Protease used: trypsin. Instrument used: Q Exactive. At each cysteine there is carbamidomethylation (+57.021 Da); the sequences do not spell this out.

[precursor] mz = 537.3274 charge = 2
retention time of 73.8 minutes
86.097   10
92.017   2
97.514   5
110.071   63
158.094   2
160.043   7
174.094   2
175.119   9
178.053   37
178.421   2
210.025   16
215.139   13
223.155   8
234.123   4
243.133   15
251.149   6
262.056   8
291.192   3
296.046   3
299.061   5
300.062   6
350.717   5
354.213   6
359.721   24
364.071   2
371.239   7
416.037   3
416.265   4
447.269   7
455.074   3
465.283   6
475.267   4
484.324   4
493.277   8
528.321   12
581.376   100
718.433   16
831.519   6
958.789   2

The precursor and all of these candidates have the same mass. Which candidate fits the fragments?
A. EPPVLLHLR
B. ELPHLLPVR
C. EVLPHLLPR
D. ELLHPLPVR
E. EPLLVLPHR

Answer: D
Looking at matched b and y ions, we get 1 for A, 6 for B, 1 for C, 11 for D and 1 for E.

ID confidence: high, 99%
Annotated peaks: {"y1": 175.12, "y3": 371.24, "y4": 484.32, "y5": 581.38, "y5(2+)": 291.19, "y6": 718.43, "y6(2+)": 359.72, "y7": 831.52, "y7(2+)": 416.27, "b2": 243.13, "b4": 493.28, "y1-NH3": 158.09, "y3-NH3": 354.21, "b4-H2O": 475.27, "a2": 215.14, "a4": 465.28, "precursor-H2O(2+)": 528.32, "int LH-CO": 223.16, "int LH": 251.15, "Imm-L/I": 86.10, "Imm-H": 110.07}